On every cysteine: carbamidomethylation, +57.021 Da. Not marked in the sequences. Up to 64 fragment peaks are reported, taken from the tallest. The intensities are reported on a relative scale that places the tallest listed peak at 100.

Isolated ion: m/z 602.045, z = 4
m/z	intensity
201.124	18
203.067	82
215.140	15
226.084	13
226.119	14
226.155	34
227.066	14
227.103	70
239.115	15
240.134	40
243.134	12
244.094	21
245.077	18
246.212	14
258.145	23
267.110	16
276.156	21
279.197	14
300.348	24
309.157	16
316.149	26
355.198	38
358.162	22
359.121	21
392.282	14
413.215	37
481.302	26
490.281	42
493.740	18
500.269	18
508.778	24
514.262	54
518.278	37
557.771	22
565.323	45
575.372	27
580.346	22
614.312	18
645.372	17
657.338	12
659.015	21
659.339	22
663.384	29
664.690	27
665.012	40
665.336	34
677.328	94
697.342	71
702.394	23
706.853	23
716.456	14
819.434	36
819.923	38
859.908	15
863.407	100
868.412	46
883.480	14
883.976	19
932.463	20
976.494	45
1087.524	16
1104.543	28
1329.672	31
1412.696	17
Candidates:
- SDIPEKPKT(ph)PQQLWYTHEK | very high, 99%
Modified residues: phosphorylation on T9
Chemical formula: C106H162N27O35P
Theoretical neutral mass: 2404.1464 Da
Matched intensity: 57%
Cleavages seen: 12 of 18
Precursor neutral mass: 2404.151 Da
Interpreted peaks:
ion	m/z
b2	203.067
int(PQ)	226.119
int(KP)	226.155
int(PE)	227.103
int(TH)	239.115
y2-H2O	258.145
int(HE)	267.110
y2	276.156
b3	316.149
int(PEK)	355.198
y3	413.215
y4	514.262
int(PEKPK)	580.346
y10^2+	665.336
y5	677.328
y16^3+	697.342
y11-H3PO4^2+	706.853
y13-H3PO4^2+	819.434
y13-NH3^2+	859.908
y6	863.407
y13^2+	868.412
y14-H3PO4^2+	883.480
y14-H3PO4^2+ isotope	883.976
y14^2+	932.463
y7	976.494
y8-NH3	1087.524
y8	1104.543
y10	1329.672
y11-H3PO4	1412.696

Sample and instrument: The sample was taken from Homo sapiens. Experimental condition: strain: Jurkat (CD22BBz CAR clone) co-incubated with NALM6; material: cells; time: 15 min co-incubation; extract: phosphopeptides (TiO2 and Fe-NTA enrichment); fraction: high pH fraction 6. Proteolytic enzyme: trypsin. Recorded with HCD fragmentation (instrument: Q Exactive HF-X).